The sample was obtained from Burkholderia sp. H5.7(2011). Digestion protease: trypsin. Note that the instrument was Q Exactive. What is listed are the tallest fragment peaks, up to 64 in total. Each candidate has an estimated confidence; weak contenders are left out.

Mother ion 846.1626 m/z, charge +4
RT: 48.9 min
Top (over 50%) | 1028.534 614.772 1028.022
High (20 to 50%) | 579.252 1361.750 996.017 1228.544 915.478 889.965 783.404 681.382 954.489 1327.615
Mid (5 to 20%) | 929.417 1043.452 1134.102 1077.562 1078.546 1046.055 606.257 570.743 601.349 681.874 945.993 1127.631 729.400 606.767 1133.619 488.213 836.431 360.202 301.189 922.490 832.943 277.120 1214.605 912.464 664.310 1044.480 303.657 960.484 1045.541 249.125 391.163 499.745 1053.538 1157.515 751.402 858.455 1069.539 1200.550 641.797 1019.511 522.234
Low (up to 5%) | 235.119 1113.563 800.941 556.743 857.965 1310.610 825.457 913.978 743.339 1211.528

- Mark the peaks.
  360.202 (y3), 601.349 (y5), 729.400 (y6), 915.478 (y7), 1127.631 (y9), 1361.750 (y11), 681.382 (y11^2+), 783.404 (y13^2+), 832.943 (y14^2+), 889.965 (y15^2+), 954.489 (y16^2+), 1028.022 (y17^2+), 1077.562 (y18^2+), 488.213 (b4), 743.339 (b7), 929.417 (b8), 1043.452 (b9), 522.234 (b9^2+), 1157.515 (b10), 579.252 (b10^2+), 1228.544 (b11), 614.772 (b11^2+), 1327.615 (b12), 664.310 (b12^2+), 800.941 (y14-CH4SO^2+), 857.965 (y15-CH4SO^2+), 922.490 (y16-CH4SO^2+), 996.017 (y17-CH4SO^2+), 1019.511 (y17-NH3^2+), 570.743 (b10-NH3^2+), 1211.528 (b11-NH3), 606.257 (b11-NH3^2+), 1200.550 (a11), 235.119 (int PH), 249.125 (int FE-CO), 277.120 (int FE), 391.163 (int FEN)

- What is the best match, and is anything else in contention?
    DDTRPTGWNNAVFENVGM[+15.9949]PHVLWQLQGQR, confident, 99%

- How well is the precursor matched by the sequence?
  +3.1 ppm, based on a calculated m/z of 846.1600.